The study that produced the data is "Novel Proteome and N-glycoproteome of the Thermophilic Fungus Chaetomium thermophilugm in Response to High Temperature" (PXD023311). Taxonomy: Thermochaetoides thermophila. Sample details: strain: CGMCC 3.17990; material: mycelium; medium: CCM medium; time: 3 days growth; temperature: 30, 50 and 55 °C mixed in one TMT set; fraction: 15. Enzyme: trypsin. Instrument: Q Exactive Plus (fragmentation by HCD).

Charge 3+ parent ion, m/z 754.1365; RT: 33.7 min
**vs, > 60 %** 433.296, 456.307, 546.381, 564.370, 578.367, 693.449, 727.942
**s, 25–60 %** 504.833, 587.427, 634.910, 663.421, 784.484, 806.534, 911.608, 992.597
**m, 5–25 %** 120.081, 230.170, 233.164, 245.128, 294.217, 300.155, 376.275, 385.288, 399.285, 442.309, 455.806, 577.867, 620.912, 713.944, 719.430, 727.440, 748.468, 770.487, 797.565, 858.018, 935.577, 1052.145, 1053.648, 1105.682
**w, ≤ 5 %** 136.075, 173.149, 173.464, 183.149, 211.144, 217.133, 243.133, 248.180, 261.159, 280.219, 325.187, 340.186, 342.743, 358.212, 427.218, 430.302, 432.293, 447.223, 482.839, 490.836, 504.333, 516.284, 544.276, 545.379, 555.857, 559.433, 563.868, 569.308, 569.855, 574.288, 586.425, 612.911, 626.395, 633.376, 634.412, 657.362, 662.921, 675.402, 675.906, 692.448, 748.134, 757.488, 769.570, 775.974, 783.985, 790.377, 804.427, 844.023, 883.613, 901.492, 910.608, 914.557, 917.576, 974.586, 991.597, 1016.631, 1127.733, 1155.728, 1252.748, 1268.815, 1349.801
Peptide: (tmt)-K(tmt)PLNPFLGELFLGK(tmt)
ID confidence: 99%
Alternatives: -
Molecular formula: C101[13C]12H181N20[15N]3O24 | Calculated monoisotopic mass: 2259.3963 Da | Precursor mass error: -3.8 ppm | Explained intensity: 81% | Cleavages seen: 13 of 13 | Protein match: Putative oxysterol binding protein (CTHT_0010330, G0S0K4) | Taxon: Chaetomium thermophilum | Precursor neutral mass: 2259.388 Da
Peak identities:
| m/z | ion |
|---|---|
| 120.08 | imm. F |
| 183.15 | int PL-28 |
| 211.14 | int PL |
| 217.13 | int PF-28 |
| 230.17 | cleaved tag |
| 233.16 | int FL-28 |
| 243.13 | int EL |
| 245.13 | int PF |
| 261.16 | int FL |
| 294.22 | b1^2 |
| 300.16 | int LGE |
| 325.19 | int PLN |
| 342.74 | b2^2 |
| 358.21 | int PFL |
| 376.28 | y1 |
| 399.29 | b3^2 |
| 433.30 | y2 |
| 447.22 | int FLGE |
| 456.31 | b4^2 |
| 504.83 | b5^2 |
| 544.28 | int PFLGE |
| 546.38 | y3 |
| 559.43 | a1 |
| 569.31 | int PLNPF |
| 569.86 | b6-17^2 |
| 578.37 | b6^2 |
| 587.43 | b1 |
| 626.40 | b7-17^2 |
| 634.91 | b7^2 |
| 657.36 | int PFLGEL |
| 663.42 | b8^2 |
| 675.40 | y10^2 |
| 675.91 | y10^2 iso1 |
| 693.45 | y4 |
| 719.43 | b9-17^2 |
| 727.94 | b9^2 |
| 748.13 | p-18^3 |
| 748.47 | p-17^3 |
| 769.57 | a3 |
| 775.97 | b10-17^2 |
| 784.48 | b10^2 |
| 797.57 | b3 |
| 806.53 | y5 |
| 858.02 | b11^2 |
| 883.61 | a4 |
| 911.61 | b4 |
| 914.56 | b12^2 |
| 935.58 | y6 |
| 974.59 | y7-18 |
| 992.60 | y7 |
| 1105.68 | y8 |
| 1127.73 | a6 |
| 1155.73 | b6 |
| 1252.75 | y9 |
| 1268.82 | b7 |
| 1349.80 | y10 |